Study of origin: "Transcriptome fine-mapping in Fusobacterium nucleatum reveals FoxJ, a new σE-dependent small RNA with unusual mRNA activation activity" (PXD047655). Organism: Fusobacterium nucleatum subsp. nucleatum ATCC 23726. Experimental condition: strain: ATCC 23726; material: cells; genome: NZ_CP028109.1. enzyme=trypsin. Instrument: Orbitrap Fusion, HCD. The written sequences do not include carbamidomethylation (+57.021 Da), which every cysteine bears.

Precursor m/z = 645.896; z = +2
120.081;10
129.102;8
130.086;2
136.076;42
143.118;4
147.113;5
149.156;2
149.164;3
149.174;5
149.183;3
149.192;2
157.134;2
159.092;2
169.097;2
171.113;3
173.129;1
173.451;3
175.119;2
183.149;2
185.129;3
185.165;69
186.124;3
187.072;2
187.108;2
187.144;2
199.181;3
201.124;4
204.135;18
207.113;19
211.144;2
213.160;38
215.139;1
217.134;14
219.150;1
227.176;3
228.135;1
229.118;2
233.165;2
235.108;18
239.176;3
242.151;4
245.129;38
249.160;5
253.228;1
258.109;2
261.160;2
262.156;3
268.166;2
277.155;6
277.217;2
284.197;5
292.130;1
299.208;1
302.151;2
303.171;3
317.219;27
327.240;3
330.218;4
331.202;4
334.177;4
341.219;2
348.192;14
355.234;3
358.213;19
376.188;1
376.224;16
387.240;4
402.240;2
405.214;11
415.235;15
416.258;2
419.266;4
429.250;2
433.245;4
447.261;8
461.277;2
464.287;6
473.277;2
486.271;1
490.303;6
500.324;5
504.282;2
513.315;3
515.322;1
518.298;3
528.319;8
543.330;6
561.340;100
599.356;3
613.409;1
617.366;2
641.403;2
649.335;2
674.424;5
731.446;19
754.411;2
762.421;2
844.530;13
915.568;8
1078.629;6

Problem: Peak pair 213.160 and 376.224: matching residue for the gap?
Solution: Delta = 163.064; match: tyrosine (Y) (residue mass 163.063).

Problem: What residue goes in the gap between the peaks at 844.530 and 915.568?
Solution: A gap of 71.038 fits alanine (A), residue mass 71.037.

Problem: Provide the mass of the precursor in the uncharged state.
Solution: Using (m/z − 1.00728) × 2, the mass is 1289.777 Da.

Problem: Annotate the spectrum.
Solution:
120.08: F immonium
129.10: y1-H2O+
130.09: y1-NH3+
136.08: Y immonium
143.12: LG-CO internal
147.11: y1+
157.13: AL-CO internal
171.11: LG internal
183.15: IP-CO internal
185.13: AL internal
185.17: a2+
186.12: y2-H2O+
187.11: y2-NH3+
204.14: y2+
207.11: YA-CO internal
211.14: IP internal
213.16: b2+
217.13: PF-CO internal
233.17: FI-CO internal
235.11: YA internal
242.15: ALG internal
245.13: PF internal
249.16: IY-CO internal
261.16: FI internal
268.17: GIP internal
277.16: IY internal
284.20: LGI internal
299.21: y3-H2O+
317.22: y3+
348.19: IYA internal
355.23: ALGI internal
358.21: b3-H2O+
376.22: b3+
405.21: YALG internal
415.24: GIPF internal
419.27: a4+
429.25: b4-H2O+
447.26: b4+
461.28: IYAL internal
464.29: y4+
561.34: y5+
599.36: b6-H2O+
617.37: b6+
674.42: y6+
731.45: y7+
844.53: y8+
915.57: y9+
1078.63: y10+

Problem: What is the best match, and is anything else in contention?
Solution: VIYALGIPFIGK
Reliability: high